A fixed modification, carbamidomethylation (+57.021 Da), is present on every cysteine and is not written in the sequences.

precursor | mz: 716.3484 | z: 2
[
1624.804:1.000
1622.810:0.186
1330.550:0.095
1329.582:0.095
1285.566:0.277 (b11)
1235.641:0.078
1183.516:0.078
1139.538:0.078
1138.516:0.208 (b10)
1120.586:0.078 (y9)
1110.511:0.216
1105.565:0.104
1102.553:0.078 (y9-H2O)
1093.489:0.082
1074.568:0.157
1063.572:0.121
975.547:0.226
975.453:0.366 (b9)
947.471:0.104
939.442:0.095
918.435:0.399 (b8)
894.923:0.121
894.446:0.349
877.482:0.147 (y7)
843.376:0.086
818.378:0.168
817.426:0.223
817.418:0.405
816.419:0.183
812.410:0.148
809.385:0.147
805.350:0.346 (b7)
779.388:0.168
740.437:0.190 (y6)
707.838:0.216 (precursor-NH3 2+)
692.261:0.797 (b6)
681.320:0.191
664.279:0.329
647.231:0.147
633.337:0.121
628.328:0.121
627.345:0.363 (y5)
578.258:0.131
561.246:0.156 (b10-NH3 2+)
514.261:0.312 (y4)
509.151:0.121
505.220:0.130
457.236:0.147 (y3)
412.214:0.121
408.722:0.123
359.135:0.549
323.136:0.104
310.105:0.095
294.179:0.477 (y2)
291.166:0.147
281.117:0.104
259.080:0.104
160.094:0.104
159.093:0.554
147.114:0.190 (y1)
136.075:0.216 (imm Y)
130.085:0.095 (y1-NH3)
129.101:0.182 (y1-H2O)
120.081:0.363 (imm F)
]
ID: [-17.0265]-QAEENHLLGYFK [0.99]
Modifications: cyclisation to pyroglutamate on the N-terminus
Molecular formula: C66H94N16O20
Precursor mass error: -0.5 ppm
Matched intensity: 41%
Backbone bonds with an ion: 8 of 11
Order taken from the database: Q1-E3, E4-N5

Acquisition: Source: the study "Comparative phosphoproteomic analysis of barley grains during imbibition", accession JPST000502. Sample details: organism: Hordeum vulgare; strain: Golden Promise; material: embryo; extract: phosphopeptide enrichment (HAMMOC, titania). The enzyme used for digestion was trypsin. Mass spectrometer: TripleTOF 5600.